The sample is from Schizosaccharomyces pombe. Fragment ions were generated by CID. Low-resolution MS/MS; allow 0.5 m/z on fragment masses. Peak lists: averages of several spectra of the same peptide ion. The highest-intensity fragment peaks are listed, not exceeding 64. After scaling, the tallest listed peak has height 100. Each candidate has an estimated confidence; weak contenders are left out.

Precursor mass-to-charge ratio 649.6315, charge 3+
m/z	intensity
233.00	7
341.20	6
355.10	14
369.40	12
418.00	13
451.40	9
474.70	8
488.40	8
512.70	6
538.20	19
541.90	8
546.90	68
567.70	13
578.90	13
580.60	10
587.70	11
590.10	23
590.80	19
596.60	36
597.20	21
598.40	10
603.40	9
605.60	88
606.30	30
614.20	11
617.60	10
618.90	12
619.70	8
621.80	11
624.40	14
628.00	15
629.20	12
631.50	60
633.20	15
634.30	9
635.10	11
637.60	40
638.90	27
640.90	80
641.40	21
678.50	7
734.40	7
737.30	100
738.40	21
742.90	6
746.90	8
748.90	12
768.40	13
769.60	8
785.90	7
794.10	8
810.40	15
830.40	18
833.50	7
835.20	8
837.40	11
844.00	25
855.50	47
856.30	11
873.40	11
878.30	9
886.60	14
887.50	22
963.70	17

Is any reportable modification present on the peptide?
Yes, it bears oxidation on M1.

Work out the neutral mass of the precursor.
By the relation M = (m/z − 1.00728) × 3, M is 1945.873 Da.

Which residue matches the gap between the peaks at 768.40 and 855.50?
gap=87.10; residue=serine (S); residue mass=87.03

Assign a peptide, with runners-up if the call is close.
1) M[Oxidation]IPHEIPEESDDSYIR (confidence 99%)

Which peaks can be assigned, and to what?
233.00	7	a2
341.20	6	b3-NH3
355.10	14	?
369.40	12	b6++
418.00	13	b7++
451.40	9	y3
474.70	8	?
488.40	8	?
512.70	6	?
538.20	19	y4
541.90	8	?
546.90	68	b9++
567.70	13	?
578.90	13	?
580.60	10	?
587.70	11	?
590.10	23	?
590.80	19	?
596.60	36	?
597.20	21	?
598.40	10	?
603.40	9	?
605.60	88	y10++
606.30	30	?
614.20	11	?
617.60	10	?
618.90	12	?
619.70	8	?
621.80	11	?
624.40	14	b5
628.00	15	?
629.20	12	?
631.50	60	?
633.20	15	?
634.30	9	?
635.10	11	?
637.60	40	?
638.90	27	b11-H2O++
640.90	80	?
641.40	21	?
678.50	7	?
734.40	7	?
737.30	100	b6
738.40	21	b6 13C
742.90	6	?
746.90	8	?
748.90	12	b13++
768.40	13	y6
769.60	8	y6 13C
785.90	7	?
794.10	8	?
810.40	15	?
830.40	18	b14++
833.50	7	?
835.20	8	?
837.40	11	y7-H2O
844.00	25	y14++
855.50	47	y7
856.30	11	?
873.40	11	?
878.30	9	?
886.60	14	?
887.50	22	?
963.70	17	?

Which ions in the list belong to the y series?
y3, y4, y6, y7, y10 and y14.

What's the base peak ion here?
Identity of m/z 737.30: b6 - the first 6 residues (MIPHEI), charge 1+.

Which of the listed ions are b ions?
b5, b6, b7, b9, b13 and b14.